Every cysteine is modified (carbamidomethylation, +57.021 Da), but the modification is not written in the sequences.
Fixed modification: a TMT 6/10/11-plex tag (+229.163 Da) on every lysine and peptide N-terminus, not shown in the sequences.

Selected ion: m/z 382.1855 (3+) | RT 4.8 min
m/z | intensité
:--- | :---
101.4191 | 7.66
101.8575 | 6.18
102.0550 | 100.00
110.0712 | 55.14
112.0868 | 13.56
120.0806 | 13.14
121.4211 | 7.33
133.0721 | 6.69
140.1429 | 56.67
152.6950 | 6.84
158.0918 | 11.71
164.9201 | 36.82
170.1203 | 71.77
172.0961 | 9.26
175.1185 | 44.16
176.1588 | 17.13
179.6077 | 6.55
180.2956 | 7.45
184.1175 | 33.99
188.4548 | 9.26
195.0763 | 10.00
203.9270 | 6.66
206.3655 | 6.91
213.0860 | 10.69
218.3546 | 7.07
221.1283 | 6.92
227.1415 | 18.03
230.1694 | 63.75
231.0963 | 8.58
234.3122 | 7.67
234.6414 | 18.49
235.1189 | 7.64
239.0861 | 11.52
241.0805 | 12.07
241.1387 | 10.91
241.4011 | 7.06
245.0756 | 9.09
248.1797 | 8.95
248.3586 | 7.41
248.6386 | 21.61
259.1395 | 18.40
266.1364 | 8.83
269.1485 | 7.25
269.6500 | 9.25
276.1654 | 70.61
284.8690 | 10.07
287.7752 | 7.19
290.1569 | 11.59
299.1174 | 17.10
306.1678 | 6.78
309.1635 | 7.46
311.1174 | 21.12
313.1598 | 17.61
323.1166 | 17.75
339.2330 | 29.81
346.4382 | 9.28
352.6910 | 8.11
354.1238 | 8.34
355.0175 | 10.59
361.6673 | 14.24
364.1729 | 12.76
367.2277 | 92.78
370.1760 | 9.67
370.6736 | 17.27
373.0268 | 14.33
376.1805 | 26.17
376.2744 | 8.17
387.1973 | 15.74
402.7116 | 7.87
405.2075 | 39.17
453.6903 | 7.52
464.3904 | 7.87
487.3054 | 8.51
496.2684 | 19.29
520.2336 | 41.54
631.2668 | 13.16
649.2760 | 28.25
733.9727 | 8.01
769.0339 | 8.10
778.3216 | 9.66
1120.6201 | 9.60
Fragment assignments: y1 175.1185, y2 276.1654, y3 405.2075, y4 520.2336, y5 649.2760, y6 778.3216, b1 367.2277, b1^2 184.1175, b2 496.2684, b2^2 248.6386, b3^2 313.1598, b4^2 370.6736, y1-17 158.0918, y2-17 259.1395, y3-18 387.1973, y5-18 631.2668, b4-18^2 361.6673, a1 339.2330, parent-18^3 376.1805, internal-ET-18 213.0860, internal-ET 231.0963, internal-ED 245.0756, immonium E 102.0550, immonium H 110.0712, immonium R-17 112.0868, cleaved tag 230.1694
Top hit: HEEDETR (0.99)
PTMs: only the fixed ones
Theoretical neutral mass: 1143.5359 Da
Bond coverage: 6 of 6
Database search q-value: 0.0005
Protein match: Serine/arginine-rich splicing factor 12 isoform X1 (srsf10a, A0AC58HIA3)
Position in protein: 205-211
Species: Danio rerio
Neutral mass: 1143.535 Da
Residues whose order the peaks leave open: none

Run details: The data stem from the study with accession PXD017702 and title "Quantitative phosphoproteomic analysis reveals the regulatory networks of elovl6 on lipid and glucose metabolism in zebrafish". The analysed material came from Danio rerio. The study asks how loss of the fatty acid elongase elovl6 rewires lipid and glucose metabolism in zebrafish liver. Livers of wild-type and elovl6 knockout fish (three fish pooled per sample, three samples per genotype) were analysed by transcriptomics, TMT proteomics and TMT phosphoproteomics. These runs are high-pH fractions of one TMT-labelled, phosphopeptide-enriched pool holding both genotypes. Recorded for this sample: material: liver; extract: IMAC phosphopeptide enrichment; tmt mix: wild type and elovl6 knockout livers. The protease used was trypsin. Acquired on Q Exactive Plus with HCD.